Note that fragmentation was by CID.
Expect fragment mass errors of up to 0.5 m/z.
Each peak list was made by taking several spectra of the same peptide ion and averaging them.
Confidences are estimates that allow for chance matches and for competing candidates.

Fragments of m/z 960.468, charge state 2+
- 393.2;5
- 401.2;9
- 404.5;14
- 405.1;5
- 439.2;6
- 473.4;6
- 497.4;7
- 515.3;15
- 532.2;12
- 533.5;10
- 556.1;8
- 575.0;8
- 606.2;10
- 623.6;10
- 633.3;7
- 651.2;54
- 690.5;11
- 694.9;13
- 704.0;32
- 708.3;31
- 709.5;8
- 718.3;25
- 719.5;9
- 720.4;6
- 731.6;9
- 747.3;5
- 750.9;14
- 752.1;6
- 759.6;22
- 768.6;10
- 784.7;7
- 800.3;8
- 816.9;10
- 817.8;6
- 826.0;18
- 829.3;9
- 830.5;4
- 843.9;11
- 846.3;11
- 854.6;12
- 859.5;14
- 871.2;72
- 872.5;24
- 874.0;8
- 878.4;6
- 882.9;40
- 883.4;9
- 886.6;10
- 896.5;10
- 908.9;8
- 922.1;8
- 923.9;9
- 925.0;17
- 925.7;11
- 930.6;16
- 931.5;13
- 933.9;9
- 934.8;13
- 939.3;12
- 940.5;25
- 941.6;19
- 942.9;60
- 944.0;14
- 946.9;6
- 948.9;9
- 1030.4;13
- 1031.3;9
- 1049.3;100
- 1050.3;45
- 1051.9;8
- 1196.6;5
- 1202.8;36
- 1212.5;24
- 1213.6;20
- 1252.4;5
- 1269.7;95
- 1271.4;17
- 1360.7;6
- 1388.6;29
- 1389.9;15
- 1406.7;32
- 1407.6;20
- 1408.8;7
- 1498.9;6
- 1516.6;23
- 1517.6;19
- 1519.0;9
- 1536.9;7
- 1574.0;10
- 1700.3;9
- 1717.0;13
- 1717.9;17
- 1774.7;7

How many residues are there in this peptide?
17 residues.

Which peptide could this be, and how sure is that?
GVIDEHGYSPFWQSLGK
Match confidence: near certain, 99%
Could also be: none in contention

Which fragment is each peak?
1049.3 = y9, 1269.7 = y11, 871.2 = b8, 651.2 = b6, 1050.3 = y9 isotope, 882.9 = y15^2+, 704.0 = y12^2+, 1406.7 = y12, 708.3 = b7, 1388.6 = b12, 718.3 = y6, 1212.5 = y10, 1516.6 = b13, 1213.6 = y10 isotope, 1407.6 = y12 isotope, 1517.6 = b13 isotope, 826.0 = y14^2+, 515.3 = y5-NH3, 694.9 = b12^2+ or y12-H2O^2+, 532.2 = y5, 768.6 = y13^2+, 633.3 = b6-H2O, 1360.7 = a12, 1252.4 = y11-NH3